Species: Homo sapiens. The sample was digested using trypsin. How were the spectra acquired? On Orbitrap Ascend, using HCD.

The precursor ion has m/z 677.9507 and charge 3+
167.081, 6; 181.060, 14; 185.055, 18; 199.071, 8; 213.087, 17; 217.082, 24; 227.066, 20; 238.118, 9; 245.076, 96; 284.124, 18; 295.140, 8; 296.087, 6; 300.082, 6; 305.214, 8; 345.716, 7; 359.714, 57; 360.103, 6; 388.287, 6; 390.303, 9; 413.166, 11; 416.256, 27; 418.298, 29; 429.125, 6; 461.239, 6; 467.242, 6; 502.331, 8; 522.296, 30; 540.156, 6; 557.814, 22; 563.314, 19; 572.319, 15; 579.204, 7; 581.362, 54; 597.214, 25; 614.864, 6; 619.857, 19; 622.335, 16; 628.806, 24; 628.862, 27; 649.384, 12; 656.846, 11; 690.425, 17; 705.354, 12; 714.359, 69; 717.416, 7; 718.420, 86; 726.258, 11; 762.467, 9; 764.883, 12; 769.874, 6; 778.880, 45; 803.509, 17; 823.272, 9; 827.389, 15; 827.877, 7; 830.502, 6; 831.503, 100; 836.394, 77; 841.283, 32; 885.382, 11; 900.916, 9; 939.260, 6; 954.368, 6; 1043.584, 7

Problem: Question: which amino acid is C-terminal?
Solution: It is aspartate (D).

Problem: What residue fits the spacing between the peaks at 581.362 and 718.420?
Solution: The distance between the peaks is 137.058, which fits the residue mass of histidine (H), 137.059.

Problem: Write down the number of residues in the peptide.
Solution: 14 residues long.

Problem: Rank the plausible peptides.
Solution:
1. [TMTpro]-IYHLPDAES[Phospho]DEDED	0.99

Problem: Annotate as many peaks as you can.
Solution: PD internal = 213.087, y2-H2O = 245.076, PDA internal = 284.124, cleaved tag = 305.214, b3²⁺ = 359.714, y3-H2O = 360.103, a1 = 390.303, PDAE internal = 413.166, b4²⁺ = 416.256, b1 = 418.298, b6²⁺ = 522.296, b7²⁺ = 557.814, b2 = 581.362, b8²⁺ = 622.335, b9-H3PO4²⁺ = 656.846, a3 = 690.425, b10-H3PO4²⁺ = 714.359, b3 = 718.420, b11-H3PO4²⁺ = 778.880, a4 = 803.509, b4 = 831.503, b12-H3PO4²⁺ = 836.394, b12²⁺ = 885.382, b13-H3PO4²⁺ = 900.916, b6 = 1043.584

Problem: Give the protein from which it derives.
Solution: Septin-2 (SEPTIN2, Q15019), residues 210 to 223.

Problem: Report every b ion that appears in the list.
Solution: b1, b2, b3, b4, b6, b7, b8 and b12.